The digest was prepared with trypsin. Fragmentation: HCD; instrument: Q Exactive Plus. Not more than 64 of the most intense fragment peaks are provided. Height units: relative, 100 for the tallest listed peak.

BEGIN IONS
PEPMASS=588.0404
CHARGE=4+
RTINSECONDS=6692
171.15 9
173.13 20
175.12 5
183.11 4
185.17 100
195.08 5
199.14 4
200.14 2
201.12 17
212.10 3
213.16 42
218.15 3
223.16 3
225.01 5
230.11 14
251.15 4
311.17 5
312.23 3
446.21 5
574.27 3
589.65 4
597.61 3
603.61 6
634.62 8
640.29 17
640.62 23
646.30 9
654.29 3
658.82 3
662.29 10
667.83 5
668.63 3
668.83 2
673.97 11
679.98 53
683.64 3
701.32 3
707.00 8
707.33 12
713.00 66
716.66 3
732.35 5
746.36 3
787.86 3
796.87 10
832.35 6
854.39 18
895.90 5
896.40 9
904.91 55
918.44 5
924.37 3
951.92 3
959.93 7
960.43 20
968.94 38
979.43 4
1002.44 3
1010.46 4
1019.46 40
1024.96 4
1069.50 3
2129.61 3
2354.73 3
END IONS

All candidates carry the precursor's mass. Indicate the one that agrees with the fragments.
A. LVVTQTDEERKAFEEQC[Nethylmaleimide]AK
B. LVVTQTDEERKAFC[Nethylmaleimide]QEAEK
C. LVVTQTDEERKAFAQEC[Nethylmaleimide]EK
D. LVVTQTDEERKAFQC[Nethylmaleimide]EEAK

Answer A: LVVTQTDEERKAFEEQC[Nethylmaleimide]AK. Matching b and y ions: 18 for A, 15 for B, 15 for C and 16 for D.

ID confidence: secure
Annotation: internal-VV-CO (171.15), a2 (185.17), internal-VV (199.14), y2-H2O (200.14), y2-NH3 (201.12), internal-TQ-H2O (212.10), b2 (213.16), y2 (218.15), internal-TQ (230.11), b3 (312.23), y3 (446.21), y4 (574.27), y14+++ (603.61), y15+++ (646.30), y10-H2O++ (658.82), y10++ (667.83), y16+++ (679.98), y17+++ (713.00), y11++ (732.35), y12-H2O++ (787.86), y12++ (796.87), y6 (832.35), y13++ (854.39), y14-H2O++ (895.90), y14-NH3++ (896.40), y14++ (904.91), y15-H2O++ (959.93), y15-NH3++ (960.43), y15++ (968.94), y7 (979.43), y16-H2O++ (1010.46), y16++ (1019.46)